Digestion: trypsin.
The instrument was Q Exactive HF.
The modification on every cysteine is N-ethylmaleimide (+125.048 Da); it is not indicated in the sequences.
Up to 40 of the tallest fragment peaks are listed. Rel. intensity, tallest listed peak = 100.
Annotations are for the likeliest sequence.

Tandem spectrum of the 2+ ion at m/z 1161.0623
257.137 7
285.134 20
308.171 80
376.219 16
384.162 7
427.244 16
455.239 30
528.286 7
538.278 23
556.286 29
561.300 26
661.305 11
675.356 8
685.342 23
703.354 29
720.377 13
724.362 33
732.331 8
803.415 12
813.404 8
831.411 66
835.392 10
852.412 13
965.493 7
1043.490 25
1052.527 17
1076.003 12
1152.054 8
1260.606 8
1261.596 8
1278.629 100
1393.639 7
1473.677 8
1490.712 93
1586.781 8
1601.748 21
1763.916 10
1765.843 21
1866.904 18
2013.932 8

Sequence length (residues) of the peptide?
20 residues long.

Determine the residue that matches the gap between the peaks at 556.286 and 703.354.
The distance between the peaks is 147.068, which fits the residue mass of phenylalanine (F), 147.068.

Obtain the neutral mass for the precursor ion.
The value is 2320.110 Da, the product of (m/z − 1.00728) and 2.

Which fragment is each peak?
y3 +TQK at 376.219 | y5 +GQ at 561.300 | y6 +Y at 724.362 | y7 +Q at 852.412 | y8 +L at 965.493 | y9 +S at 1052.527 | y11 +PE at 1278.629 | y12 +D at 1393.639 | y13 +P at 1490.712 | y15 +FQ at 1765.843 | y16 +T at 1866.904 | y17 +F at 2013.932 | y18++ +H at 1076.003 | b3 +VAH at 308.171 | b4 +F at 455.239 | b5 +T at 556.286 | b6 +F at 703.354 | b7 +Q at 831.411 | b9 +PD at 1043.490 | y7-NH3 at 835.392 | y11-H2O at 1260.606 | y11-NH3 at 1261.596 | y13-NH3 at 1473.677 | y14-NH3 at 1601.748 | b5-H2O at 538.278 | b6-H2O at 685.342 | b7-H2O at 813.404 | a4 at 427.244 | a6 at 675.356 | a7 at 803.415 | precursor-H2O++ at 1152.054 | internal-HF-CO at 257.137 | internal-HF at 285.134

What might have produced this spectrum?
VAHFTFQPDPESLQYGQTQK - 99%

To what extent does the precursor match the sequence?
By calculation the m/z is 1161.0635, which means an error of -1.0 ppm.

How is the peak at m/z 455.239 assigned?
That's b4 at m/z 455.239, in other words the first 4 residues (VAHF), charge 1+.

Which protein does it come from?
2-oxoisovalerate dehydrogenase subunit beta, mitochondrial (Bckdhb, P35738), residues 49 to 68.